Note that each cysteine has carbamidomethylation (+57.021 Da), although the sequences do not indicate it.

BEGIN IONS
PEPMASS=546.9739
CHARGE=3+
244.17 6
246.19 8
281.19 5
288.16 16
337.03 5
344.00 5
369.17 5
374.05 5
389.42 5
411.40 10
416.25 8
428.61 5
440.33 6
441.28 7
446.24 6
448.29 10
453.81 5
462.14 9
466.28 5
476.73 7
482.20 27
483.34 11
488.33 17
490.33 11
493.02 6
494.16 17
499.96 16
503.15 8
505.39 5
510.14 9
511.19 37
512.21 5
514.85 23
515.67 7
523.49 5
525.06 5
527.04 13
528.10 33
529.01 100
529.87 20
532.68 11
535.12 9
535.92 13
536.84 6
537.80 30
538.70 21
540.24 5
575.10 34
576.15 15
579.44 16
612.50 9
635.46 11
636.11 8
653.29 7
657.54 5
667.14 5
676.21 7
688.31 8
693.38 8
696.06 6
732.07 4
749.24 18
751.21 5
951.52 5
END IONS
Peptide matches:
* [+42.0106]-VINIQPDEISSIIR: very strong, 99%
Modifications: acetylation on the N-terminus | Elemental formula: C72H123N19O24 | Theoretical neutral mass: 1637.8988 Da | Share of listed intensity explained: 25% | Stretches of unproven order: I2-N3, Q5-E8, S11-I12, I13-R14
Peak annotations: 288.16 [y(2) +IR], 488.33 [y(4) +SI], 575.10 [y(5) +S], 688.31 [y(6) +I], 579.44 [y(10)^2+], 636.11 [y(11)^2+ +I], 749.24 [y(13)^2+ +IN], 369.17 [b(3) +[+42.0106]-VIN], 482.20 [b(4) +I], 951.52 [b(8)], 532.68 [b(9)^2+ +I], 483.34 [b(4) 13C], 576.15 [y(5) 13C]

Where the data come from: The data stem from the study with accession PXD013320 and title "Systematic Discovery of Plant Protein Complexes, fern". Species of origin: Ceratopteris richardii. Sample details: run type: fraction series; material: frond extract; extract: native extract, size exclusion chromatography. Digestion enzyme: trypsin. The measurements were made on Orbitrap Fusion. Fragment m/z values are accurate only to about 0.5.